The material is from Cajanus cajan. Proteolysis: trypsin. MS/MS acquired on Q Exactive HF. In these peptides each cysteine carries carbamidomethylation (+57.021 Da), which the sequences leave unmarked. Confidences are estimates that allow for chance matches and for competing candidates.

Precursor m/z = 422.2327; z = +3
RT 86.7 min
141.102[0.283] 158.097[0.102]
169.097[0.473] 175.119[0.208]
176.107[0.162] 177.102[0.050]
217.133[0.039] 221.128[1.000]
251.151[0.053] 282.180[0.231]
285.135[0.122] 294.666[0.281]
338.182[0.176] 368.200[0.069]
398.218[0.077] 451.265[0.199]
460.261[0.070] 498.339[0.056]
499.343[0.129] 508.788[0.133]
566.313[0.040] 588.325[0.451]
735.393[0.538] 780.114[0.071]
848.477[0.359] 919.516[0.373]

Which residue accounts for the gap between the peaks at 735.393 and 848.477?
The two peaks differ by 113.084; this matches leucine or isoleucine (L/I), residue mass 113.084.

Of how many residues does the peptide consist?
Number of residues: 10.

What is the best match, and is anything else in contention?
TFPALFHLYR
Probability: 99%

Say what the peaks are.
ion	m/z
int. PA-CO	141.102
int. PA	169.097
y1	175.119
a2	221.128
int. HL	251.151
int. PAL	282.180
int. FH	285.135
y4++	294.666
y2	338.182
y5++	368.200
int. LFH	398.218
y3	451.265
y7++	460.261
y8++	508.788
y4	588.325
y5	735.393
y6	848.477
y7	919.516